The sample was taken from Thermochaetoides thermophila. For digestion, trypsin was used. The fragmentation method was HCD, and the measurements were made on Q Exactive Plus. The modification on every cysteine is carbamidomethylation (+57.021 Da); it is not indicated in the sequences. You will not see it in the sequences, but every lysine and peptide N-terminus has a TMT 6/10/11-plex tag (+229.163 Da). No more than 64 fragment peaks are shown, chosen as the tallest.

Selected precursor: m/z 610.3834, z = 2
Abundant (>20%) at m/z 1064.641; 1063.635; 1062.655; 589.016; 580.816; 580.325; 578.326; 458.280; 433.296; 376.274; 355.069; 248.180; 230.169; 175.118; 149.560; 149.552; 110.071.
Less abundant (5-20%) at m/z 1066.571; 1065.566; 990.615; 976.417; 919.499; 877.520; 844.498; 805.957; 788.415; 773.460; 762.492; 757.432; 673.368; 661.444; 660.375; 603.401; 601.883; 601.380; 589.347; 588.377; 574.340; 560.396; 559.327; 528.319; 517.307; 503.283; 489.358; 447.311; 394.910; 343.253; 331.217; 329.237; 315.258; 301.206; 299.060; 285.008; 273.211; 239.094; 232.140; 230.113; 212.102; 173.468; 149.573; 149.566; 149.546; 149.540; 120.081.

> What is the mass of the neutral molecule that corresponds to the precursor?
By the relation M = (m/z − 1.00728) × 2, M is 1218.752 Da.

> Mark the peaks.
376.274 is y1, 447.311 is y2, 560.396 is y3, 661.444 is y4, 762.492 is y5, 877.520 is y6, 343.253 is b1, 458.280 is b2, 559.327 is b3, 660.375 is b4, 773.460 is b5, 844.498 is b6, 315.258 is a1, 601.380 is precursor-H2O++, 230.169 is intact tag

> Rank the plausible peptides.
LDTTLAK
Chance of being right: 99%

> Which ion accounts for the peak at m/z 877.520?
m/z 877.520 corresponds to y6, i.e. the last 6 residues (DTTLAK), charge 1+.

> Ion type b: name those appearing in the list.
b1, b2, b3, b4, b5 and b6.

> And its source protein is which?
DUF155 domain-containing protein (CTHT_0016290, G0S280, Chaetomium thermophilum), residues 248 to 254.

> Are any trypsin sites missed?
Count: 0.